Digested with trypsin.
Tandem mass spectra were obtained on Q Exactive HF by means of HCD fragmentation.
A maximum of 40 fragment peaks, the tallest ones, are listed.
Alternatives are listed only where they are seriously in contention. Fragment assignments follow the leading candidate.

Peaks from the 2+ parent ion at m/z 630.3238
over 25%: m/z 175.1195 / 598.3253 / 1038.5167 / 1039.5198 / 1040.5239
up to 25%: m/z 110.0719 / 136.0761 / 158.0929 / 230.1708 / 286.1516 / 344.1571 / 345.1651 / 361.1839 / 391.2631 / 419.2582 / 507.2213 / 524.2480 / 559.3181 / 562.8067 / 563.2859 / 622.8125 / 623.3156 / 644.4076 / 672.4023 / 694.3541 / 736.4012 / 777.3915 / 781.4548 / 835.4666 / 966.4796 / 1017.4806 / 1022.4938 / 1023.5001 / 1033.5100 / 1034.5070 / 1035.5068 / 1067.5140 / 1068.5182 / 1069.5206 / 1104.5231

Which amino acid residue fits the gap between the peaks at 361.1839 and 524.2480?
The separation is 163.0641, consistent with tyrosine (Y) at residue mass 163.0633.

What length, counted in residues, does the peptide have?
It contains 8 residues.

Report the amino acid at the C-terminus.
Residue: arginine (R).

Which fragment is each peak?
175.1195 (y1); 361.1839 (y3); 524.2480 (y4); 694.3541 (y6); 419.2582 (b1); 623.3156 (b3); 736.4012 (b4); 158.0929 (y1-NH3); 286.1516 (y2-H2O); 344.1571 (y3-NH3); 507.2213 (y4-NH3); 777.3915 (y7-CH4SO); 559.3181 (b3-CH4SO); 672.4023 (b4-CH4SO); 835.4666 (b5-CH4SO); 1067.5140 (b7-H2O); 391.2631 (a1); 598.3253 (prec-CH4SO(2+)); 136.0761 (immonium Y); 1068.5182 (b7-H2O isotope); 1069.5206 (b7-H2O 2nd isotope)

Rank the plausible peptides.
[+304.2071]-NM[+15.9949]GLYGER - confident

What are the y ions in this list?
y1, y3, y4 and y6.

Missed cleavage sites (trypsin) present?
There are none.